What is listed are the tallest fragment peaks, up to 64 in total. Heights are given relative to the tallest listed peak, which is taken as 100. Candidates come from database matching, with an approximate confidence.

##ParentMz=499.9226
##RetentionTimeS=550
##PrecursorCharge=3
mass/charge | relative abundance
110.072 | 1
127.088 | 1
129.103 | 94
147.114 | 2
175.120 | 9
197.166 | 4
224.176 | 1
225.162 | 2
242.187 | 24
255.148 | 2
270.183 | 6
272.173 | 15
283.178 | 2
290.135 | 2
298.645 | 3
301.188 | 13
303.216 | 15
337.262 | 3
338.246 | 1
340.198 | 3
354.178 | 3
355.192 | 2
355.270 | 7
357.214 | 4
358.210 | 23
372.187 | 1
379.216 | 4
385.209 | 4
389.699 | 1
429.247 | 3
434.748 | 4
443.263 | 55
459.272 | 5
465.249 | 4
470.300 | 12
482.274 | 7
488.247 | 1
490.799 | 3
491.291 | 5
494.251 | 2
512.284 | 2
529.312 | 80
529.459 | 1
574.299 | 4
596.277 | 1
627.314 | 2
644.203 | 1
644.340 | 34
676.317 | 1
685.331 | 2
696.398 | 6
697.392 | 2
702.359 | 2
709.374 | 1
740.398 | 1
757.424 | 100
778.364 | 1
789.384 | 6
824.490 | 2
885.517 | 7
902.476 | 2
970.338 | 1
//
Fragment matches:
- 175.120: y1
- 789.384: y7
- 459.272: y4
- 574.299: y5
- 298.645: b6++
- 685.331: y13++
- 902.476: y8
- 355.192: b7++
- 702.359: y6
- 290.135: b6-NH3++
- 494.251: precursor-NH3+++
- 110.072: imm(H)
- 709.374: b7
- 596.277: b6
- 389.699: b8-H2O++
Leading candidate: KGGDHTLSQDGINR, probability 90%
PTMs: none; Chemical formula: C60H100N22O23; Explained intensity: 7%; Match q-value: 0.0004; Protein: uroporphyrinogen-III C-methyltransferase (DVU_0734, Q72E45); Protein's organism: Nitratidesulfovibrio vulgaris; Precursor neutral mass: 1496.746 Da; Order not fixed by the main ion series: G2-T6, G11-N13
Another precursor seems to contribute: IKIDPEKR [z=2] - b2 242.187, y2 303.216, b3 355.270, b4 470.300, y4 529.312, y5 644.340, b6 696.398, y6 757.424, b7 824.490, y7 885.517

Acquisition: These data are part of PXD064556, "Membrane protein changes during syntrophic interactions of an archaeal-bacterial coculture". Species listed for the study: Nitratidesulfovibrio vulgaris str. Hildenborough and Methanococcus maripaludis S2. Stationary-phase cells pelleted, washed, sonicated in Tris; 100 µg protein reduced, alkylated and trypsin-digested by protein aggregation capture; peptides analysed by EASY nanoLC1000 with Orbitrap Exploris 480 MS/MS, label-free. The sample: material: whole cells; medium: CCMA medium, anaerobic, 37 °C; time: stationary phase. Proteins were digested with trypsin. Mass spectrometer: Orbitrap Exploris 480. Fragmentation method: HCD.